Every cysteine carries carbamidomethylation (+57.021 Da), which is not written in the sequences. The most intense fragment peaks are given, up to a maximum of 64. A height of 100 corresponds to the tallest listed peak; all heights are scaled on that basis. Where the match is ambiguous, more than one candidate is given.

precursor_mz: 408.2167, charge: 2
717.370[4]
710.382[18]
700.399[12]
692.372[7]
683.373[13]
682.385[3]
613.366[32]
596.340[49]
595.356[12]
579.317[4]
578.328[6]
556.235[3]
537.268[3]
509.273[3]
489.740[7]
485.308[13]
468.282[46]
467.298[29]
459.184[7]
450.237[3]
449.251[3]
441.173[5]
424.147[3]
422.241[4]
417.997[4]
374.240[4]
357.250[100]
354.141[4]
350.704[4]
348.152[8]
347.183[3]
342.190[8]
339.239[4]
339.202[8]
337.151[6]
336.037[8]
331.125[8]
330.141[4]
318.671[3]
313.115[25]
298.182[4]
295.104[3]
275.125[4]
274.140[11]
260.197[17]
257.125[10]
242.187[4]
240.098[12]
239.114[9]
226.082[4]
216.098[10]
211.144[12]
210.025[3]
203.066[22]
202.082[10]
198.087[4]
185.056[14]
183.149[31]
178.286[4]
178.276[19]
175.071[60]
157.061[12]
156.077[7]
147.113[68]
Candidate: DSQQPIK
Probability: 99%
Molecular formula: C34H58N10O13 | Theoretical neutral mass: 814.4185 Da | Error: +0.4 ppm | Explained intensity: 74% | Cleavages seen: 6 of 6 | Neutral mass: 814.419 Da | Residues the ladder does not order: none
Peaks accounted for:
147.113: y1 +K
260.197: y2 +I
357.250: y3 +P
485.308: y4 +Q
613.366: y5 +Q
700.399: y6 +S
350.704: y6 2+
203.066: b2 +DS
331.125: b3 +Q
459.184: b4 +Q
556.235: b5 +P
242.187: y2-H2O
339.239: y3-H2O
467.298: y4-H2O
468.282: y4-NH3
596.340: y5-NH3
682.385: y6-H2O
683.373: y6-NH3
342.190: y6-NH3 2+
185.056: b2-H2O
313.115: b3-H2O
441.173: b4-H2O
175.071: a2
183.149: internal-PI-CO
198.087: internal-SQ-H2O
211.144: internal-PI
216.098: internal-SQ
257.125: internal-QQ
339.202: internal-QPI

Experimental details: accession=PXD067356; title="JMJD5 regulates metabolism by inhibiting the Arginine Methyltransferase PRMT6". The study's record names Homo sapiens and Mus musculus. Conditions of this sample: genotype: JMJD5 catalytically dead mutant. Protease for the digest: trypsin. Measured on Orbitrap Fusion Lumos (HCD).